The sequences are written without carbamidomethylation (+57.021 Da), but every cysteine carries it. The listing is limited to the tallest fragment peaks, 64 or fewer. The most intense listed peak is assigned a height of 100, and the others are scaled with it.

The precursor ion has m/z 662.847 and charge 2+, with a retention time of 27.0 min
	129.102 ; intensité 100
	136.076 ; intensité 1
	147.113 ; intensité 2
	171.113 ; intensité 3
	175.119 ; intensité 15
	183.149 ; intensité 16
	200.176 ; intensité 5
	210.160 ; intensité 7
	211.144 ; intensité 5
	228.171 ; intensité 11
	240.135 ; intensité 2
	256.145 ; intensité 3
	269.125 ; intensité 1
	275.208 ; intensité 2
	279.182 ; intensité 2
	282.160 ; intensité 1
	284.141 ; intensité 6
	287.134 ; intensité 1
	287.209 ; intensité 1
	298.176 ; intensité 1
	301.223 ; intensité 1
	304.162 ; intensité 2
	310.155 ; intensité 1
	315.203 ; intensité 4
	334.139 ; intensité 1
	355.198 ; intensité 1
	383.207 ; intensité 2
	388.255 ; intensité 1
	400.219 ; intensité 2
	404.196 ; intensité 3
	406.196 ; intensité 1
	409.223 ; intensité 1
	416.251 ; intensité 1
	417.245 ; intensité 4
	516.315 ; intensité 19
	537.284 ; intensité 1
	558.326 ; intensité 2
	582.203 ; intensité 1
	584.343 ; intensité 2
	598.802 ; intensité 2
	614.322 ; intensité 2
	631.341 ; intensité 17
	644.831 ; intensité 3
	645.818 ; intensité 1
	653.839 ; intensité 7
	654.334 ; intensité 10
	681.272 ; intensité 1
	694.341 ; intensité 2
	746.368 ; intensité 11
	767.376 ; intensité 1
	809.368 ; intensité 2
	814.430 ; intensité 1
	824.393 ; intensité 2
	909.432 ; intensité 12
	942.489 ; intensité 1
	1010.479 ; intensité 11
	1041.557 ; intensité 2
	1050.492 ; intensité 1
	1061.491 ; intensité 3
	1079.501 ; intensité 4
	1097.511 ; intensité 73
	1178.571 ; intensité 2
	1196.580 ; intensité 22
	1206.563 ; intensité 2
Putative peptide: KVSTYDDVLER
Match confidence: 90%
Also possible: n/a
Calculated monoisotopic mass: 1323.6670 Da | Share of listed intensity explained: 59% | Measured neutral mass: 1323.679 Da
Matched peaks:
1097.511: y9
1196.580: y10
516.315: y4
631.341: y5
175.119: y1
909.432: y7
228.171: b2
1010.479: y8
746.368: y6
654.334: p-NH3^2+
653.839: p-H2O^2+
210.160: b2-H2O
200.176: a2
211.144: b2-NH3
417.245: y3
1079.501: y9-H2O
315.203: b3
304.162: y2
400.219: y3-NH3
809.368: b7
694.341: b6
1178.571: y10-H2O
136.076: Imm-Y
298.176: b3-NH3
388.255: a4
287.134: y2-NH3
287.209: a3
416.251: b4

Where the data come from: The sample: run type: standard. Fragmentation mode: HCD. Sample: chemically synthesised peptides.